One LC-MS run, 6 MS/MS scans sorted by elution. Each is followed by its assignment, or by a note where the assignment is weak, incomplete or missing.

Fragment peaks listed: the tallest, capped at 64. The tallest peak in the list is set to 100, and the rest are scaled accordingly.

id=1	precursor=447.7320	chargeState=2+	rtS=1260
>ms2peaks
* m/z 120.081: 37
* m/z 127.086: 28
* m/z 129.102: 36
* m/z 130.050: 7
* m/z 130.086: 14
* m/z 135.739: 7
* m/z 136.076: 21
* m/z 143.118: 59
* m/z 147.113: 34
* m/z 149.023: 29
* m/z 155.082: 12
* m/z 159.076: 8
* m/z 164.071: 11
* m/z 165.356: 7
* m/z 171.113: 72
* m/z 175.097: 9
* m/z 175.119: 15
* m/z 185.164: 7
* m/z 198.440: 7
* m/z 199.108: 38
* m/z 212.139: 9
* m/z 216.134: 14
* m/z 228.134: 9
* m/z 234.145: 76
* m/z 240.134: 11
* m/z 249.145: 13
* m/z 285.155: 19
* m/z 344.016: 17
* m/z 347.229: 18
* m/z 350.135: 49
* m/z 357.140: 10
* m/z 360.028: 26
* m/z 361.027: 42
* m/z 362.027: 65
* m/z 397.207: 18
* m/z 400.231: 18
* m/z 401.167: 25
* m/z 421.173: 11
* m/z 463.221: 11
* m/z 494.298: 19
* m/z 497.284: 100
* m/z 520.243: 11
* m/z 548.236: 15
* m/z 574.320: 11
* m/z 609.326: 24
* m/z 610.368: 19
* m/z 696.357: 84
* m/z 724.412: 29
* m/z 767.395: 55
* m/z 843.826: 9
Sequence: (+26.02)-TASDFISK
ID confidence: highly likely, 85%
Precursor error: -0.0 ppm
Backbone bonds with an ion: 7 of 7
Precursor neutral mass: 893.449 Da
Order taken from the database: none
Assignments: 120.08 (imm(F)); 129.10 (y1-H2O); 130.09 (y1-NH3); 147.11 (y1); 159.08 (internal-AS); 171.11 (a2); 199.11 (b2); 216.13 (y2-H2O); 234.15 (y2); 347.23 (y3); 350.14 (internal-SDF); 401.17 (b4); 421.17 (internal-ASDF); 463.22 (internal-SDFI); 494.30 (y4); 520.24 (a5); 548.24 (b5); 609.33 (y5); 696.36 (y6); 767.40 (y7)

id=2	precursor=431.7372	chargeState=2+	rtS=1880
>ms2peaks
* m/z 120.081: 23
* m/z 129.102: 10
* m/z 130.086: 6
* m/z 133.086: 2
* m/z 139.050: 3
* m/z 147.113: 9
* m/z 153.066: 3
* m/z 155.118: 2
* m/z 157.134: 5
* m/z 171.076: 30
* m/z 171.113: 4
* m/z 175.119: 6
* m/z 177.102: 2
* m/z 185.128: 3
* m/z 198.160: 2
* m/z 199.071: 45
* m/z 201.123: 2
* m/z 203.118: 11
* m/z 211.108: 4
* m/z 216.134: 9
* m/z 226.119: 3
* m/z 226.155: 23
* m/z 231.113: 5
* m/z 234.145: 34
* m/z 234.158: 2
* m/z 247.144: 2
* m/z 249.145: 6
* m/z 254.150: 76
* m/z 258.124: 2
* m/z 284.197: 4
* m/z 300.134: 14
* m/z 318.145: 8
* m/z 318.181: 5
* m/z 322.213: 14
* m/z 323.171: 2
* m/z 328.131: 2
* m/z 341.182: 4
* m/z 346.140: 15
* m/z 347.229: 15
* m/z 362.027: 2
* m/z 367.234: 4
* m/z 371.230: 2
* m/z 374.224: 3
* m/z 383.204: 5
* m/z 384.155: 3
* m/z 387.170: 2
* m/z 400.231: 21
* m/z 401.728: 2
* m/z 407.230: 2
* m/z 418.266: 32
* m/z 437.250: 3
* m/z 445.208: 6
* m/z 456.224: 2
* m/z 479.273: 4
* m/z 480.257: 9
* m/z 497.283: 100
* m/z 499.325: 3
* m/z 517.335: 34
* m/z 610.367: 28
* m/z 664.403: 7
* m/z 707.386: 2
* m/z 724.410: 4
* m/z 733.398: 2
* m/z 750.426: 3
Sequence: (+26.02)-DGFVALSK
ID confidence: highly likely, 85%
Precursor error: +0.3 ppm
Backbone bonds with an ion: 6 of 7
Precursor neutral mass: 861.460 Da
Order taken from the database: D1-G2
Assignments: 120.08 (imm(F)); 129.10 (y1-H2O); 130.09 (y1-NH3); 147.11 (y1); 171.08 (a2); 199.07 (b2); 201.12 (y4-NH3++); 216.13 (y2-H2O); 234.15 (y2); 284.20 (internal-VAL); 318.15 (a3); 318.18 (internal-FVA); 328.13 (b3-H2O); 346.14 (b3); 347.23 (y3); 371.23 (internal-VALS); 418.27 (y4); 445.21 (b4); 499.33 (y5-H2O); 517.34 (y5); 664.40 (y6)

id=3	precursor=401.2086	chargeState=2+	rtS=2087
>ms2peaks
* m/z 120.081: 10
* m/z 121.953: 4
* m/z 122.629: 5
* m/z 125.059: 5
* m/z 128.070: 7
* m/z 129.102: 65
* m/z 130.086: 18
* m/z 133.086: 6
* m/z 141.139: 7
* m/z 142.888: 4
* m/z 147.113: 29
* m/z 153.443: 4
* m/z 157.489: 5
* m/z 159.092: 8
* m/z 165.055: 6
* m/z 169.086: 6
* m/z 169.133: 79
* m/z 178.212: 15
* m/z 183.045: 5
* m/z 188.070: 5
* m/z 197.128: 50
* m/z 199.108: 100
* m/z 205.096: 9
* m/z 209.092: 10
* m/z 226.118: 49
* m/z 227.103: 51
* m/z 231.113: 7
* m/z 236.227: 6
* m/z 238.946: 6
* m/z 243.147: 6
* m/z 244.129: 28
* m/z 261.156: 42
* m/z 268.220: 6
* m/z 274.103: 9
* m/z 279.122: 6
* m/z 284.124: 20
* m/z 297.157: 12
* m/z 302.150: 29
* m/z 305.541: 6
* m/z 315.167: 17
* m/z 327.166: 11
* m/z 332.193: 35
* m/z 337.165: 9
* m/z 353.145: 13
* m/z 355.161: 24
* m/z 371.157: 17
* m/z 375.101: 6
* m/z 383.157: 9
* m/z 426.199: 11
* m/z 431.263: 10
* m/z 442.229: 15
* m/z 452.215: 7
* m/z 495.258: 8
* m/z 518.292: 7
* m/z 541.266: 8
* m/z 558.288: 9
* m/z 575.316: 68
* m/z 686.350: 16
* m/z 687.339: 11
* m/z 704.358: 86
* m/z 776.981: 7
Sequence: PEGSVANK
ID confidence: almost certain, 99%
Precursor error: -0.2 ppm
Backbone bonds with an ion: 7 of 7
Precursor neutral mass: 800.403 Da
Peptide ends: one end was not made by the enzyme
Order taken from the database: none
Assignments: 129.10 (y1-H2O); 130.09 (y1-NH3); 147.11 (y1); 199.11 (a2); 209.09 (b2-H2O); 227.10 (b2); 243.15 (y2-H2O); 244.13 (y2-NH3); 261.16 (y2); 274.10 (internal-EGS); 284.12 (b3); 315.17 (y3-NH3); 332.19 (y3); 353.15 (b4-H2O); 371.16 (b4); 431.26 (y4); 452.22 (b5-H2O); 518.29 (y5); 541.27 (b6); 558.29 (y6-NH3); 575.32 (y6); 686.35 (y7-H2O); 704.36 (y7)

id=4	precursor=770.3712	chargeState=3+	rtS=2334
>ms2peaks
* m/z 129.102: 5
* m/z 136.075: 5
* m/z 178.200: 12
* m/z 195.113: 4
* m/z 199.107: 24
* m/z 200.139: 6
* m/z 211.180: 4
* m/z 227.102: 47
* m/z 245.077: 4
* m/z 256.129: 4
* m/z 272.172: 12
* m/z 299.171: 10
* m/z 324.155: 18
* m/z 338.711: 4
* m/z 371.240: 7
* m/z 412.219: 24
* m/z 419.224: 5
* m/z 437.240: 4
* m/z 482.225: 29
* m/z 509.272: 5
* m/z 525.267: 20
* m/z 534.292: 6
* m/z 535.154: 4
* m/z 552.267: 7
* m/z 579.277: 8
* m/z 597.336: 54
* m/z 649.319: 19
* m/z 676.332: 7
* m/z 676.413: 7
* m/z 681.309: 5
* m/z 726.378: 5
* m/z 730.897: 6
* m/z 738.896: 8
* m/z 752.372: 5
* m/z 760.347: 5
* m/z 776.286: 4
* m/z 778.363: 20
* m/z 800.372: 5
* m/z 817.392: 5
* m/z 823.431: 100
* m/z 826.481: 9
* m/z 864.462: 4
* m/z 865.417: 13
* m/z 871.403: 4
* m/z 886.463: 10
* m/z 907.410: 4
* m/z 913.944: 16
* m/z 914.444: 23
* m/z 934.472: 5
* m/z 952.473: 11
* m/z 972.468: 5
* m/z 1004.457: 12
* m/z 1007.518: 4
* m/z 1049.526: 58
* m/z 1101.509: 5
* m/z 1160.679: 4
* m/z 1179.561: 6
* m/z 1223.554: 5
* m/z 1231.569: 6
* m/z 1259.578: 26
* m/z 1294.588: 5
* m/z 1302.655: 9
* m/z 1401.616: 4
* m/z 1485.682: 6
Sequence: TGPPEPPPLEDEPEPEPEVPR as its M+1 isotope
ID confidence: almost certain, 99%
Backbone bonds with an ion: 12 of 20
Precursor neutral mass: 2308.092 Da (M+1 peak)
Order taken from the database: T1-P3, P4-E5, P8-L9, E10-E12, P17-E18, P20-R21
Assignments: 195.11 (internal-PP); 199.11 (internal-PE-CO); 227.10 (internal-PE); 245.08 (internal-ED); 256.13 (b3); 272.17 (y2); 299.17 (y5++); 324.16 (internal-PPE); 371.24 (y3); 412.22 (y7++); 437.24 (internal-PPLE); 482.23 (b5); 525.27 (y9++); 534.29 (internal-PPPLE); 552.27 (internal-PPLED); 579.28 (b6); 597.34 (y5); 649.32 (internal-PPPLED); 676.33 (b7); 681.31 (internal-PPLEDE); 726.38 (y6); 823.43 (y7); 865.42 (y15++); 886.46 (b9); 913.94 (y16++); 914.44 (y16++ 13C); 934.47 (y8-H2O); 952.47 (y8); 1049.53 (y9); 1259.58 (b12); 1485.68 (b14)

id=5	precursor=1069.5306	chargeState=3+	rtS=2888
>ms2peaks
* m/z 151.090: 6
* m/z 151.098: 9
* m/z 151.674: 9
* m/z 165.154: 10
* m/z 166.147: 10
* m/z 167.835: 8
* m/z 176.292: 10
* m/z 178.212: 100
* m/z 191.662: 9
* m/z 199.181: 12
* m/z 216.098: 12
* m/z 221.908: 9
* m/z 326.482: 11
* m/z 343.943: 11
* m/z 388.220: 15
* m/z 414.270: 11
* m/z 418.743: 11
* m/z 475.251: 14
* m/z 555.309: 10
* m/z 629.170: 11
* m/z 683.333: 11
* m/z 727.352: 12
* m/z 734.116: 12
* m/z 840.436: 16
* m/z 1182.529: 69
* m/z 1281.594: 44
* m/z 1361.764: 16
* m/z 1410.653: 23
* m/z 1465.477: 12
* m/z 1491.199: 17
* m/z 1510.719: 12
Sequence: LISQTGPVHAPIFTM(+15.99)SVEVDGSTFEASGPSK as its M+1 isotope
ID confidence: about even, 60%
Precursor neutral mass: 3205.570 Da (M+1 peak)
Assignments: 199.18 (a2); 216.10 (internal-ASG); 388.22 (y4); 475.25 (y5); 840.44 (b16-NH3++); 1182.53 (y12); 1281.59 (y13); 1361.76 (b13); 1410.65 (y14)

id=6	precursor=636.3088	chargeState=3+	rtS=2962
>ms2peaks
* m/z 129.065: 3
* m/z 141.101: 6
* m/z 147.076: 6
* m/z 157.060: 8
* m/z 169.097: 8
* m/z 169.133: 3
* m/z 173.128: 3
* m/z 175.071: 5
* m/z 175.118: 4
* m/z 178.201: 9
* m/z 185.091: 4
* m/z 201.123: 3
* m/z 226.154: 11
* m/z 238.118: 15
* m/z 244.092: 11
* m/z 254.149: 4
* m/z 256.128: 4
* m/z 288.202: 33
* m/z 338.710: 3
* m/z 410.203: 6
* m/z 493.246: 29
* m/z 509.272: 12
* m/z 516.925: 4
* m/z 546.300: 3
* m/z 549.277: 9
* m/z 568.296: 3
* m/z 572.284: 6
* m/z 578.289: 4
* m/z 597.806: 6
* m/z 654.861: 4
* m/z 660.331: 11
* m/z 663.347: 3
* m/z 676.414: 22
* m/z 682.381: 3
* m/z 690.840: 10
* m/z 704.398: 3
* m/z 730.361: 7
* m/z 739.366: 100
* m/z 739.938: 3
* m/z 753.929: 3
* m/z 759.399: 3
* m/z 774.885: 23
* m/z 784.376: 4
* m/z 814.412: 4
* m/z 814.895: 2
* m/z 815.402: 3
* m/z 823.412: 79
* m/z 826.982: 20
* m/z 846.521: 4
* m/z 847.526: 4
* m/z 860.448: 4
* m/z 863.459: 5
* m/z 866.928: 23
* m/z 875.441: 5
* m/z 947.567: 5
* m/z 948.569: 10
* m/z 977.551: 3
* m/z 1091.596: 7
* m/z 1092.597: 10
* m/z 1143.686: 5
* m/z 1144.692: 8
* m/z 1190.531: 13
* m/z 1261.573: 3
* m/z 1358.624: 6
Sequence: SSSPAPADIAQTVQEDLR + a sodium ion in place of a proton (+21.982 Da) (site open)
ID confidence: highly likely, 90%
Precursor neutral mass: 1905.905 Da
Assignments: 141.10 (internal-PA-CO); 147.08 (a2); 157.06 (b2-H2O); 169.10 (internal-PA); 173.13 (internal-TV-CO); 175.07 (b2); 175.12 (y1); 185.09 (internal-SP); 201.12 (internal-TV); 238.12 (internal-SPA-H2O); 244.09 (b3-H2O); 256.13 (internal-SPA); 288.20 (y2); 549.28 (y15+++); 578.29 (y16+++); 660.33 (y5); 690.84 (y12++); 730.36 (y13-H2O++); 739.37 (y13++); 759.40 (y6); 774.89 (y14++); 814.41 (y15-H2O++); 814.90 (y15-NH3++); 815.40 (y15-NH3++ 13C); 823.41 (y15++); 860.45 (y7); 866.93 (y16++); 1358.62 (b14-NH3)

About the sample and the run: Organisms in this study: Homo sapiens and Rattus norvegicus. The study asks whether O-GlcNAcylation regulates stress granule formation in cardiomyocytes through the stress granule scaffold G3BP1. EGFP-tagged human G3BP1 was expressed in rat H9c2 cardiac cells, affinity purified, and the gel band was analysed by LC-MS/MS to map O-GlcNAc sites. The sample: strain: H9c2; material: cardiomyoblast cells, GFP-Trap eluate gel band; genotype: overexpression of human EGFP-G3BP1 (adenovirus); dose: MOI 50; time: 24 h after transduction; medium: DMEM with 10% fetal bovine serum; extract: GFP-Trap pull-down, in-gel trypsin digest; fraction: gel bands a-b (~79 kDa doublet). Enzymatic digestion was performed using trypsin. The instrument was Orbitrap Fusion Lumos, and the fragmentation method was HCD.